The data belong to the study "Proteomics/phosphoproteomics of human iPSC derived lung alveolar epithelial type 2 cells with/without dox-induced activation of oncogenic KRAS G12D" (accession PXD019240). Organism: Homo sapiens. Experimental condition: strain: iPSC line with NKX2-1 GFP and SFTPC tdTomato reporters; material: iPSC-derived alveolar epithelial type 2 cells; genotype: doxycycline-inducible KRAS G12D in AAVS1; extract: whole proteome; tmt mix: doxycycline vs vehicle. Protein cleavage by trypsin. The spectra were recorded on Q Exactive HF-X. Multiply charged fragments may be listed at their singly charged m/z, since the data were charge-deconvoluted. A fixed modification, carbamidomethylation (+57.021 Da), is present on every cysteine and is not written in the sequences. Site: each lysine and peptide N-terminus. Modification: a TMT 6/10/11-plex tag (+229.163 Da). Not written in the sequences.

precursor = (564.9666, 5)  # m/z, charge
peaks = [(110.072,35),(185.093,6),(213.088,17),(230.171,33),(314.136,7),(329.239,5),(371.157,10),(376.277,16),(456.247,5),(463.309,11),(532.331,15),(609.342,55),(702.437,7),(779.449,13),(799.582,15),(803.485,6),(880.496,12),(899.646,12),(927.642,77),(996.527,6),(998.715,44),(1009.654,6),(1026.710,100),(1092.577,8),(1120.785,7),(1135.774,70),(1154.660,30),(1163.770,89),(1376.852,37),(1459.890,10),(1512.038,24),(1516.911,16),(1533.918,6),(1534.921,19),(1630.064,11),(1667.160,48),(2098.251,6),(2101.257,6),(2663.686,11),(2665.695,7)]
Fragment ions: {"Imm-H": 110.072, "intact tag": 230.171, "y1": 376.277, "b6": 1154.660, "y9": 1667.160}
Best match: HLDKSDPKVKPIVAK - 60%